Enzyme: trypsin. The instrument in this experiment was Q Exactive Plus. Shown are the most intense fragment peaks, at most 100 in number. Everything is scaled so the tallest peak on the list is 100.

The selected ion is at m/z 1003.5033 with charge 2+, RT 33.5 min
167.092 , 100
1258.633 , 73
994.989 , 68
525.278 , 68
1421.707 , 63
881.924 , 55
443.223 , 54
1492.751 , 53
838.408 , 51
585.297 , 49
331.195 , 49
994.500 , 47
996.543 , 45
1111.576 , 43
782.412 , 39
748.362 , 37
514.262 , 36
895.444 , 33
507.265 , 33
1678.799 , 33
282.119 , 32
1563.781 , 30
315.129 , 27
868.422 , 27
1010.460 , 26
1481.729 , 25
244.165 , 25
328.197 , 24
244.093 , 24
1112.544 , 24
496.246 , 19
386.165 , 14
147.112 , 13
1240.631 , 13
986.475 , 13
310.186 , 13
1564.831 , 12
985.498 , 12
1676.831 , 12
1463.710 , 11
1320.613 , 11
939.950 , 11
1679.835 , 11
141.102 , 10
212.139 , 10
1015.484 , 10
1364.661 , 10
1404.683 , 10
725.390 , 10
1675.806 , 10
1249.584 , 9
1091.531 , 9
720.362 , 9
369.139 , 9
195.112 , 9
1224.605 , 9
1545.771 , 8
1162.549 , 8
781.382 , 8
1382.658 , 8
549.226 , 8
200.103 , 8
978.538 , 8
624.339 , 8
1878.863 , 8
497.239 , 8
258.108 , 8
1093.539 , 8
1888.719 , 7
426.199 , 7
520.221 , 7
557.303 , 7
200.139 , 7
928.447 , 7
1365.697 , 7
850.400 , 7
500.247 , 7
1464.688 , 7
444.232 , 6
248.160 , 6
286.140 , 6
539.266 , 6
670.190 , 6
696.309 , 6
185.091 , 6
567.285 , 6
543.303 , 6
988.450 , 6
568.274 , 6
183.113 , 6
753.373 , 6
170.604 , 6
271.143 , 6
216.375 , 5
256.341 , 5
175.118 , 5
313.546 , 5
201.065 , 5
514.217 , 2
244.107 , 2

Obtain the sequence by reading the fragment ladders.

The precursor m/z of 1003.5033 at charge 2+ translates to a neutral mass of 2004.992 Da.

y ions, from the C-terminus, starting at water plus a proton (19.018):
y1 147.112: +128.094 = K
y2 244.165: +97.053 = P
y3 331.195: +87.030 = S
y4 525.278: +194.083 = H(+57.02)
y5 624.339: +99.061 = V
y6 725.390: +101.051 = T
y7 782.412: +57.022 = G
y9 996.543: +214.131 = perhaps L/I + T (order unknown)
y10 1111.576: +115.033 = D
y11 1258.633: +147.057 = F
y12 1421.707: +163.074 = Y
y13 1492.751: +71.044 = A
y14 1563.781: +71.030 = A
y15 1678.799: +115.018 = D
Whole peptide (MH+) minus the last y ion: 327.20 = unidentified residues

b-ion series, N-terminus onward, starting at 1.007 (a proton):
b2 200.139: +199.132 = perhaps A + K (order unknown)
b3 328.197: +128.058 = Q
b4 443.223: +115.026 = D
b5 514.262: +71.039 = A
b6 585.297: +71.035 = A
b7 748.362: +163.065 = Y
b8 895.444: +147.082 = F
b9 1010.460: +115.016 = D
b11 1224.605: +214.145 = perhaps L/I + T (order unknown)
b13 1382.658: +158.053 = perhaps A + S, or G + T (order unknown)
b14 1481.729: +99.071 = V
b15 1675.806: +194.077 = H(+57.02)
Delta mass, final b ion to full peptide (MH+ minus water): 312.18 = a gap consistent with R + R

These singly charged ions give only part of the sequence: {199.132}QDAAYFD{214.145}GTVH[Carbamidomethyl]SPK.

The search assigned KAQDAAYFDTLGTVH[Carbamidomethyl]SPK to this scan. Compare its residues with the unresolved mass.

Gap 199.132 -> KA (199.132)
Gap 214.145 -> TL (214.132)
Total: 2004.991 Da calculated, 2004.992 Da from the precursor.

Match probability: 90%
Peak identities: y1 at 147.112, b2-NH3 at 183.113, int SP at 185.091, int AQ at 200.103, b2 at 200.139, int QD at 244.093, y2 at 244.165, int DAA at 258.108, int H[Carbamidomethyl]S at 282.119, b3-H2O at 310.186, int AQD at 315.129, b3 at 328.197, y3 at 331.195, int AQDA at 386.165, b4-NH3 at 426.199, b4 at 443.223, b5-H2O at 496.246, b5-NH3 at 497.239, y4-H2O at 507.265, b5 at 514.262, y4 at 525.278, a6 at 557.303, b6-H2O at 567.285, b6-NH3 at 568.274, b6 at 585.297, y5 at 624.339, a7 at 720.362, y6 at 725.390, b7 at 748.362, y7 at 782.412, b15 2+ at 838.408, b16 2+ at 881.924, b8 at 895.444, y9-H2O at 978.538, prec-H2O 2+ at 994.500, prec-NH3 2+ at 994.989, y9 at 996.543, b9 at 1010.460, y10 at 1111.576, b11 at 1224.605, y11-H2O at 1240.631, y11 at 1258.633, b13-H2O at 1364.661, b13 at 1382.658, y12-NH3 at 1404.683, y12 at 1421.707, b14-H2O at 1463.710, b14-NH3 at 1464.688, b14 at 1481.729, y13 at 1492.751, y14-H2O at 1545.771, y14 at 1563.781, b15 at 1675.806, y15 at 1678.799